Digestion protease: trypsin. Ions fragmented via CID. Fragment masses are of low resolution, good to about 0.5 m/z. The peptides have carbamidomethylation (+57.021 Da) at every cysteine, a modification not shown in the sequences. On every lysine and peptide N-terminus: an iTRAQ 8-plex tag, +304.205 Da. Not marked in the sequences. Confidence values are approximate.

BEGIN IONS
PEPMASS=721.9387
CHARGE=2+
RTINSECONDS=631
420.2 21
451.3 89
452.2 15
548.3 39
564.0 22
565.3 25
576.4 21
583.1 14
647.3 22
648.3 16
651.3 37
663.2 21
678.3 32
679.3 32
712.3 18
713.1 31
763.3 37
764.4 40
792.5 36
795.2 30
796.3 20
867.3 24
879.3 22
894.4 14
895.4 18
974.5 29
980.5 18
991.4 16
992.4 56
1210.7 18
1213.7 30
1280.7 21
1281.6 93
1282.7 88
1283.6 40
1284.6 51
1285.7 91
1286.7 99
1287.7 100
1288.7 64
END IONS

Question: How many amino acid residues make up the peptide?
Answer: Residues: 8.

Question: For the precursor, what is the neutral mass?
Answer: The calculation (m/z − 1.00728) × 2 returns 1441.863 Da.

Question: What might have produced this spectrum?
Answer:
#1 GTLSESIK - firm, 99%

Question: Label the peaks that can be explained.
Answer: y1 = 451.3, y1 13C = 452.2, a3 = 548.3, y2 = 564.0, b3 = 576.4, y3 = 651.3, b4 = 663.2, precursor-H2O^2 = 713.1, b5 = 792.5, y5 = 867.3, b6 = 879.3, b7-H2O = 974.5, y6 = 980.5, b7 = 992.4

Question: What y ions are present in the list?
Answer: y1, y2, y3, y5 and y6.

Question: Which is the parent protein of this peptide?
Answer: Enolase 1 (ENO1, P00924), residues 351 to 358 (shared; other genes: 1).

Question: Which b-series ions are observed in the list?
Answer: b3, b4, b5, b6 and b7.